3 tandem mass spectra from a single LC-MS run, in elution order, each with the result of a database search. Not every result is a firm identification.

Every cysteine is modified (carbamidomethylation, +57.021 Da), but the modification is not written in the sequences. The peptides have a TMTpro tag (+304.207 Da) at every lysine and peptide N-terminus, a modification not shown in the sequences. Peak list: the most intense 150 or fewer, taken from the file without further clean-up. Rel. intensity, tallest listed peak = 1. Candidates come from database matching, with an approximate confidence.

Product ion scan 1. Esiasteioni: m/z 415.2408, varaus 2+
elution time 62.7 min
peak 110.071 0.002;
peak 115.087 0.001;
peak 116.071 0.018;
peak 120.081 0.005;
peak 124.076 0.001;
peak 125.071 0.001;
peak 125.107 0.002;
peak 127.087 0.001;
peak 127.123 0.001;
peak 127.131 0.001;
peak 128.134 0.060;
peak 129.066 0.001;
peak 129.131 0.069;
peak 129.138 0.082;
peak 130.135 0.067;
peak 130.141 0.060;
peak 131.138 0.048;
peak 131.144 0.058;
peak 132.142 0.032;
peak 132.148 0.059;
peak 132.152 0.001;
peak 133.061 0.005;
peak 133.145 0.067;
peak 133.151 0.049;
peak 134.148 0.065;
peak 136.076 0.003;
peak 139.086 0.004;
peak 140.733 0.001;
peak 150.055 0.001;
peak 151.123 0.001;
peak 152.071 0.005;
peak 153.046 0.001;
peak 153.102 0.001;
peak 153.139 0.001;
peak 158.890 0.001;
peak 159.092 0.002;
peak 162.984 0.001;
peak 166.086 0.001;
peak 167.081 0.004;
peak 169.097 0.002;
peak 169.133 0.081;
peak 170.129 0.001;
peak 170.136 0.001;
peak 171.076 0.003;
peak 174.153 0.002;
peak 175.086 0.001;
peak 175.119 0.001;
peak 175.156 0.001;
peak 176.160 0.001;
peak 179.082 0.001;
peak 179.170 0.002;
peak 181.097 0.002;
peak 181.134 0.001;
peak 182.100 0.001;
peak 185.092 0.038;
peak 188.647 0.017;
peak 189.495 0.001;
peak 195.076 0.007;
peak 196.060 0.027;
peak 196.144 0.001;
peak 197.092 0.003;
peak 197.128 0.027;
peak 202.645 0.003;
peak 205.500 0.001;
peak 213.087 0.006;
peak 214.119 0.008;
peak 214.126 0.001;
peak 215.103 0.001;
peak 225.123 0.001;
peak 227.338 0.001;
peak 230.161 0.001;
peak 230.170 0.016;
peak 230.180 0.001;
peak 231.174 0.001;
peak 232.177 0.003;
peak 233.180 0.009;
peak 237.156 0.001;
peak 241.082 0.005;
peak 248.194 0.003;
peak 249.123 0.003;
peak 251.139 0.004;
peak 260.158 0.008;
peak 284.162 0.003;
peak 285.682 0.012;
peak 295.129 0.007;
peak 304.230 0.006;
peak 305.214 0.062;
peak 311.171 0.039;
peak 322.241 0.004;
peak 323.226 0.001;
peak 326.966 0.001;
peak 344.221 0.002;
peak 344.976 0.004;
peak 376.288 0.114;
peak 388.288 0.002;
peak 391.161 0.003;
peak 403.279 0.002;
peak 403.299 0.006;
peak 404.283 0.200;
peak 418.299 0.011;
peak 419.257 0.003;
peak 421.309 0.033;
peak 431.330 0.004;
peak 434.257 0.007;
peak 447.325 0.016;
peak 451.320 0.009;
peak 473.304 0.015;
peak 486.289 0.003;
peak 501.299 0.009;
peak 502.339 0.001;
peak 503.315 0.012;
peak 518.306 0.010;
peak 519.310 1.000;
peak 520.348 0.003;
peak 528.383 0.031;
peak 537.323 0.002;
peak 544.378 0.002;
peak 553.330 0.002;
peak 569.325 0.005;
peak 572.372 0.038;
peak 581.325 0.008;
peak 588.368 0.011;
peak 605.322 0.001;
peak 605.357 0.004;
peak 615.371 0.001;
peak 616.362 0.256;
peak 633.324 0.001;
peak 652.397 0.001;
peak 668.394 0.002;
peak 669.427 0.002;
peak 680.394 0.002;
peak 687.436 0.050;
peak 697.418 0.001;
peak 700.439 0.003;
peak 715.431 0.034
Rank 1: no reliable match

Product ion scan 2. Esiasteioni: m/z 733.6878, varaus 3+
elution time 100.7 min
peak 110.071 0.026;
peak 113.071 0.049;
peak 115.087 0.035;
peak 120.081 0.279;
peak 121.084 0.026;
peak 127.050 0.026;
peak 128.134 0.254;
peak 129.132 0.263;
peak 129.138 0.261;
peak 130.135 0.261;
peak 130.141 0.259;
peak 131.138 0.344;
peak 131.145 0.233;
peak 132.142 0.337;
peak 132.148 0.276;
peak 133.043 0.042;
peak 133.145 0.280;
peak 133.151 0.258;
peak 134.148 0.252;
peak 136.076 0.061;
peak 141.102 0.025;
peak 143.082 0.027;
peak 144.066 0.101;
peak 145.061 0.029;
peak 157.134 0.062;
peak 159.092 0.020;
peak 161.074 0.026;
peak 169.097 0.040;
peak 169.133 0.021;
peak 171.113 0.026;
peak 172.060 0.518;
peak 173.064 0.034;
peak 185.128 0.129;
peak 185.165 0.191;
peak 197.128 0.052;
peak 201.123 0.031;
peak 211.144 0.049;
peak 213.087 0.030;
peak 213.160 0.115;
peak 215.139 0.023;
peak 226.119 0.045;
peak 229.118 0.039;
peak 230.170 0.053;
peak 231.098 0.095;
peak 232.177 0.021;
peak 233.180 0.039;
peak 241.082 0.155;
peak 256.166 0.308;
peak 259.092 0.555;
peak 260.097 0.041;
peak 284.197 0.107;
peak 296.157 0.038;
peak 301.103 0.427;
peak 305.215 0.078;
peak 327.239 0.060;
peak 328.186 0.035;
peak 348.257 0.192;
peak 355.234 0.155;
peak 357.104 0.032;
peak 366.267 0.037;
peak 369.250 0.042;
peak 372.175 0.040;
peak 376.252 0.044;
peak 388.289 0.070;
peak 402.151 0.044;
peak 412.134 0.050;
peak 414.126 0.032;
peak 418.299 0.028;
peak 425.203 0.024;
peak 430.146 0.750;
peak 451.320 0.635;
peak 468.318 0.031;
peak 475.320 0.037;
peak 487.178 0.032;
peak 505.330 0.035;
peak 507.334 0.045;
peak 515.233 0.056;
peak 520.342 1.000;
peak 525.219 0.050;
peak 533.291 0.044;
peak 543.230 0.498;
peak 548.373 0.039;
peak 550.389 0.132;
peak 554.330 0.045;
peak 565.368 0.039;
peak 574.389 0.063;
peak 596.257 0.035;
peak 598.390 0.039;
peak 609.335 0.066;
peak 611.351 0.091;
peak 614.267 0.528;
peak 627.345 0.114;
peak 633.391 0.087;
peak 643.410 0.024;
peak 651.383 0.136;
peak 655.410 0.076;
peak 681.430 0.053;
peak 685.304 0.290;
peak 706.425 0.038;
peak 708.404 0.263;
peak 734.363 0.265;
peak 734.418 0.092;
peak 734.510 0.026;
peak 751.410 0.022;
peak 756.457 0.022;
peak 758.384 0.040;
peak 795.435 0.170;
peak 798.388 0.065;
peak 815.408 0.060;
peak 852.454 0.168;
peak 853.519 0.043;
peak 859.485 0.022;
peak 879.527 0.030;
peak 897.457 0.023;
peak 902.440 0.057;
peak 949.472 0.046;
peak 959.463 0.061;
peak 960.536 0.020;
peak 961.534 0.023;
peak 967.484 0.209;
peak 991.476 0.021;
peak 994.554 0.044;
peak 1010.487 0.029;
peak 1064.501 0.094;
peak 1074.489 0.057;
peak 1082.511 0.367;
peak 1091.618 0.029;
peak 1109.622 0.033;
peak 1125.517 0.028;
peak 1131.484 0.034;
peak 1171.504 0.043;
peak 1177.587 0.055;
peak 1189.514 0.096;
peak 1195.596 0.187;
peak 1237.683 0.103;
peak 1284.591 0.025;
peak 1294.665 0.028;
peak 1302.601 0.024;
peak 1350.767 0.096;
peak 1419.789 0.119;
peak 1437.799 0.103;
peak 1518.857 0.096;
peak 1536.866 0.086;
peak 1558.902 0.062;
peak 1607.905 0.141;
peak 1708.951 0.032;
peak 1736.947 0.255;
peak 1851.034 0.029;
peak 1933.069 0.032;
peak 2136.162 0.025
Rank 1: unassigned

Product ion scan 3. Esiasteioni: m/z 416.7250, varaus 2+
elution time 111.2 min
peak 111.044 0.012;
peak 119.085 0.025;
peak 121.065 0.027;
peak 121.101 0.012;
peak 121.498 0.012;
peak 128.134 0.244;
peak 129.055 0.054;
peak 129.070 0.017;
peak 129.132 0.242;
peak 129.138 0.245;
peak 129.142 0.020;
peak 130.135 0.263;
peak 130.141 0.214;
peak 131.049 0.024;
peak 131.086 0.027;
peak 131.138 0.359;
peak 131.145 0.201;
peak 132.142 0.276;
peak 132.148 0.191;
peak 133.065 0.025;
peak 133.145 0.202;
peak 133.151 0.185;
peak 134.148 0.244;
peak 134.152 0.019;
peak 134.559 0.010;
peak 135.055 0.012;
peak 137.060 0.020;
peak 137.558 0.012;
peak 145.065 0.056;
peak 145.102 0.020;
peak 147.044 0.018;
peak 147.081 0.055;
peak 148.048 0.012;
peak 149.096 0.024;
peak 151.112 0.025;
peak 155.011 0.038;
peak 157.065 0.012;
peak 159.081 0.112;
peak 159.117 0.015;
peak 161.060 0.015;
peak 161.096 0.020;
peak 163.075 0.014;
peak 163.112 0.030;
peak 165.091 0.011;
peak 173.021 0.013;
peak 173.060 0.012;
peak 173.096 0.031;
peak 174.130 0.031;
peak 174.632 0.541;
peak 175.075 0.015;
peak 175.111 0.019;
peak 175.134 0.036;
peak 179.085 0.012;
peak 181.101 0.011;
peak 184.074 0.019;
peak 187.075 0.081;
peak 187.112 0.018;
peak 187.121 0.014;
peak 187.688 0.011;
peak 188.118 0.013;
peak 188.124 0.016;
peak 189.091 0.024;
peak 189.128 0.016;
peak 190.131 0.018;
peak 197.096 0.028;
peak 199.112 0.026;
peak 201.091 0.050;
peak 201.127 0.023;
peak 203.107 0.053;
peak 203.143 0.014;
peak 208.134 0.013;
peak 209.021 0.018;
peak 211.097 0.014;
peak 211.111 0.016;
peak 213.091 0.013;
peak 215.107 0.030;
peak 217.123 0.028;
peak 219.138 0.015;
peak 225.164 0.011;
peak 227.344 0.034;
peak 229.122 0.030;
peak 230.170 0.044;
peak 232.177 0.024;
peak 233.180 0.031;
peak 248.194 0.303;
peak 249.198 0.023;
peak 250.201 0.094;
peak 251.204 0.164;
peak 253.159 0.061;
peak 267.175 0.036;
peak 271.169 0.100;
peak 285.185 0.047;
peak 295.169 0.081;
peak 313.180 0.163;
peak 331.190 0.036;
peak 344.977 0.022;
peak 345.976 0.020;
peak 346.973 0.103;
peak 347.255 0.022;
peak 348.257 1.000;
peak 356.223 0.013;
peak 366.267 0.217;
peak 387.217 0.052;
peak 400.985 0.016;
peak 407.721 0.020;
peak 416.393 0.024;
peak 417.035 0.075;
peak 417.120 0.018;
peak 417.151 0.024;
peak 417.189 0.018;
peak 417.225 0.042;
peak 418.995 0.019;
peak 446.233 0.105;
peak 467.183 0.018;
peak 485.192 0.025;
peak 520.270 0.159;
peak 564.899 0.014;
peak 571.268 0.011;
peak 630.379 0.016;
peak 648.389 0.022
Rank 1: no reliable match

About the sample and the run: Sample origin: Rattus norvegicus. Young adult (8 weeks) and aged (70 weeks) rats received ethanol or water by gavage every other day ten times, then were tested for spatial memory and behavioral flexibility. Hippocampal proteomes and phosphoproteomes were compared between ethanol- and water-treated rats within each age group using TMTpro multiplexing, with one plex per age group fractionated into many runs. Recorded for this sample: material: hippocampus; time: aged (70 weeks old at start); tmt mix: ethanol gavage and water gavage rats; fraction: 8. Proteins were subjected to digestion with trypsin. Run on Q Exactive HF.